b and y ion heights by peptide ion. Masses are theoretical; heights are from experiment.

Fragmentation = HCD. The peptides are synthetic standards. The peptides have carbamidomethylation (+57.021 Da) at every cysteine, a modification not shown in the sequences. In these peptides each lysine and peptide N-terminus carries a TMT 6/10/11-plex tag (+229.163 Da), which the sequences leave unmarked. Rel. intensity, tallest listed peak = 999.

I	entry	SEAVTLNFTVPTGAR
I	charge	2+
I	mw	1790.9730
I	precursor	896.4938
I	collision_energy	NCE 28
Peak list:
(175.119 : 290) [y1]
(317.202 : 300) [b1]
(446.245 : 749) [b2]
(501.278 : 939) [y5]
(517.282 : 659) [b3]
(600.346 : 170) [y6]
(616.350 : 869) [b4]
(701.394 : 190) [y7]
(717.398 : 519) [b5]
(830.482 : 400) [b6]
(848.462 : 280) [y8]
(944.525 : 310) [b7]
(962.505 : 410) [y9]
(1075.589 : 380) [y10]
(1091.593 : 150) [b8]
(1176.637 : 999) [y11]
(1192.641 : 290) [b9]
(1275.706 : 360) [y12]
(1291.710 : 589) [b10]
(1346.743 : 400) [y13]
(1475.785 : 130) [y14]
$$$$

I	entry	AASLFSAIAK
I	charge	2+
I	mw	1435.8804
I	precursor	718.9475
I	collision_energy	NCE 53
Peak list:
(301.207 : 999) [b1]
(372.244 : 789) [b2]
(376.276 : 250) [y1]
(447.313 : 200) [y2]
(459.276 : 909) [b3]
(560.397 : 40) [y3]
(572.361 : 300) [b4]
(631.434 : 20) [y4]
(718.466 : 20) [y5]
(719.429 : 170) [b5]
(806.461 : 120) [b6]
(877.498 : 20) [b7]
$$$$

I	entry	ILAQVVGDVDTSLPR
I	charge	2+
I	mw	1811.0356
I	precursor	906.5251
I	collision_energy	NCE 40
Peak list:
(175.119 : 150) [y1]
(272.172 : 330) [y2]
(343.254 : 819) [b1]
(385.256 : 80) [y3]
(456.338 : 549) [b2]
(472.288 : 100) [y4]
(527.375 : 400) [b3]
(573.336 : 999) [y5]
(655.434 : 639) [b4]
(688.362 : 60) [y6]
(754.502 : 340) [b5]
(787.431 : 450) [y7]
(853.571 : 130) [b6]
(902.458 : 30) [y8]
(910.592 : 30) [b7]
(959.479 : 110) [y9]
(1025.619 : 160) [b8]
(1058.548 : 140) [y10]
(1124.688 : 20) [b9]
(1157.616 : 100) [y11]
(1239.715 : 40) [b10]
(1285.675 : 60) [y12]
(1356.712 : 140) [y13]
(1469.796 : 140) [y14]
$$$$

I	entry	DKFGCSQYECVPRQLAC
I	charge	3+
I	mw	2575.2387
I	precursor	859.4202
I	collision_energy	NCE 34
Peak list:
(179.048 : 619) [y1]
(250.086 : 260) [y2]
(345.197 : 719) [b1]
(351.731 : 180) [b2^2+]
(425.265 : 150) [b3^2+]
(453.776 : 190) [b4^2+]
(491.228 : 40) [y4]
(533.791 : 400) [b5^2+]
(577.307 : 400) [b6^2+]
(641.337 : 999) [b7^2+]
(647.329 : 70) [y5]
(702.455 : 60) [b2]
(722.868 : 400) [b8^2+]
(744.382 : 929) [y6]
(787.390 : 549) [b9^2+]
(843.451 : 220) [y7]
(849.523 : 50) [b3]
(867.405 : 380) [b10^2+]
(906.545 : 50) [b4]
(916.939 : 160) [b11^2+]
(965.466 : 30) [b12^2+]
(1003.481 : 430) [y8]
(1043.516 : 40) [b13^2+]
(1066.576 : 40) [b5]
(1107.545 : 50) [b14^2+]
(1116.532 : 150) [y16^2+]
(1132.524 : 320) [y9]
(1153.608 : 50) [b6]
(1199.606 : 30) [b16^2+]
(1281.666 : 50) [b7]
(1295.587 : 250) [y10]
(1423.646 : 50) [y11]
(1510.678 : 70) [y12]
(1670.708 : 30) [y13]
(1727.730 : 40) [y14]
(1874.798 : 40) [y15]
$$$$

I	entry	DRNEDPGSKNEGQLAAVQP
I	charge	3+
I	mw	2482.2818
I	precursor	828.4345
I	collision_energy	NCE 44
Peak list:
(116.071 : 340) [y1]
(244.129 : 10) [y2]
(251.153 : 40) [b2^2+]
(308.174 : 40) [b3^2+]
(345.197 : 100) [b1]
(372.696 : 120) [b4^2+]
(430.209 : 999) [b5^2+]
(501.298 : 50) [b2]
(615.341 : 40) [b3]
(744.384 : 90) [b4]
(786.413 : 40) [b10^2+]
(850.934 : 50) [b11^2+]
(859.411 : 779) [b5]
(879.445 : 90) [b12^2+]
(912.479 : 20) [y9]
(943.474 : 160) [b13^2+]
(956.464 : 10) [b6]
(1000.016 : 40) [b14^2+]
(1035.534 : 40) [b15^2+]
$$$$

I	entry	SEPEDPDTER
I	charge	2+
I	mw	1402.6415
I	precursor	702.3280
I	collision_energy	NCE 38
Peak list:
(175.119 : 190) [y1]
(304.162 : 20) [y2]
(317.202 : 80) [b1]
(405.209 : 370) [y3]
(446.245 : 280) [b2]
(543.298 : 10) [b3]
(617.289 : 999) [y5]
(672.340 : 70) [b4]
(732.316 : 20) [y6]
(787.367 : 709) [b5]
(958.411 : 80) [y8]
(999.447 : 70) [b7]
(1087.454 : 10) [y9]
(1229.537 : 20) [b9]
$$$$

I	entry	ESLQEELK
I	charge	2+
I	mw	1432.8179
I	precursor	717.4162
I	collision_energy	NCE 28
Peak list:
(359.213 : 979) [b1]
(376.276 : 999) [y1]
(446.245 : 440) [b2]
(489.360 : 719) [y2]
(559.329 : 519) [b3]
(618.402 : 490) [y3]
(687.387 : 470) [b4]
(747.445 : 549) [y4]
(816.430 : 450) [b5]
(875.504 : 390) [y5]
(945.473 : 659) [b6]
(988.588 : 180) [y6]
(1058.557 : 280) [b7]
(1075.620 : 440) [y7]
$$$$